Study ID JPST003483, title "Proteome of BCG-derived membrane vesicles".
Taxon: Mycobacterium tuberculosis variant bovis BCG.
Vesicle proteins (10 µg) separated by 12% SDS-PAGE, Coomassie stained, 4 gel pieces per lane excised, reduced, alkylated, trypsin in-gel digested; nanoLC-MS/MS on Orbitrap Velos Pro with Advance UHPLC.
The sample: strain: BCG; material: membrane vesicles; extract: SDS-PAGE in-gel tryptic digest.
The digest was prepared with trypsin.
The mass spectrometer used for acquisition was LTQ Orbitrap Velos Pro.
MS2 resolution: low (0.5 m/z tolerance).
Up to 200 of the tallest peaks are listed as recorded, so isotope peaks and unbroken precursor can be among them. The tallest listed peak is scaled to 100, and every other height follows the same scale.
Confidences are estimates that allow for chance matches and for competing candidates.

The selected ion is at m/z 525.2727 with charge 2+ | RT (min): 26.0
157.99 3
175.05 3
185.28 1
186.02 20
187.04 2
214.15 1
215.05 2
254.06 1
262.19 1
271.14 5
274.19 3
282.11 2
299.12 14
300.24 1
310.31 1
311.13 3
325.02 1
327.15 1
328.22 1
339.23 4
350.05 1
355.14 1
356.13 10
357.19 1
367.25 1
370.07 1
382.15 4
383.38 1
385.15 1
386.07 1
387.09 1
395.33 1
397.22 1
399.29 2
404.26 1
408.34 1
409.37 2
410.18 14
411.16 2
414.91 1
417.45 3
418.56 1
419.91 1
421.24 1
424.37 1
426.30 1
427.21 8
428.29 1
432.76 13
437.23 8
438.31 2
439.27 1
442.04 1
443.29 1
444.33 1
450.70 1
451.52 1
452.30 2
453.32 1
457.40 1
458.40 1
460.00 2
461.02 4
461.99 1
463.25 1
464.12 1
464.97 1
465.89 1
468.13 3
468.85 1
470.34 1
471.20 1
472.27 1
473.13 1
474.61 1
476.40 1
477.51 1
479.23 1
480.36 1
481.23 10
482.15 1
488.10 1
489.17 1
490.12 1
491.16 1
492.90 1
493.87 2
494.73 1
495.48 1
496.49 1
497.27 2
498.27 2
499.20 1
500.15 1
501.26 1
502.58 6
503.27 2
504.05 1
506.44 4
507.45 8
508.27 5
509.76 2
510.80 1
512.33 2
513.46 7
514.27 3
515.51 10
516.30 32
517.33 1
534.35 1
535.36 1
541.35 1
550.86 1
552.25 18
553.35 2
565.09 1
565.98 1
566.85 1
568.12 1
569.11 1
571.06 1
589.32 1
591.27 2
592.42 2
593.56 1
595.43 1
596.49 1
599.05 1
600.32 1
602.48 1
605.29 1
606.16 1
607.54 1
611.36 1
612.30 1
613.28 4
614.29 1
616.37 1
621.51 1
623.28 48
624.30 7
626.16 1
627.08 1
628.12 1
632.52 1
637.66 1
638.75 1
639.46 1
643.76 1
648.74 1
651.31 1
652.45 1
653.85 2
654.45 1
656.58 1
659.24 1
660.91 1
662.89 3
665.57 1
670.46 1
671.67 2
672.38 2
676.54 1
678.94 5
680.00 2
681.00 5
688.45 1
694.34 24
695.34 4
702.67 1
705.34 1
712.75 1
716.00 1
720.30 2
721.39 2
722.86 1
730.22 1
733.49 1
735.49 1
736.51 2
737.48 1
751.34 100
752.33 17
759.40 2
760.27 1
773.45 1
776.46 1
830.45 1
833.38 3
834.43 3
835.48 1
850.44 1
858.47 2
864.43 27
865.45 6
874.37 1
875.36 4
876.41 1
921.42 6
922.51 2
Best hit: [Carbamidomethyl]-AGLGAADYVR (likely)
Assigned peaks:
ion	m/z
y1	175.05
b2	186.02
a3	271.14
y2	274.19
b3	299.12
b4	356.13
b4 13C	357.19
b5-NH3	410.18
b5-NH3 13C	411.16
b5	427.21
b5 13C	428.29
y8++	432.76
y3	437.23
y3 13C	438.31
b6-NH3	481.23
b6-NH3 13C	482.15
b6	498.27
precursor-H2O++	516.30
y4	552.25
y4 13C	553.35
b7	613.28
b7 13C	614.29
y5	623.28
y5 13C	624.30
y6	694.34
y6 13C	695.34
y7	751.34
y7 13C	752.33
y8	864.43
y8 13C	865.45
b9	875.36
b9 13C	876.41
y9	921.42
y9 13C	922.51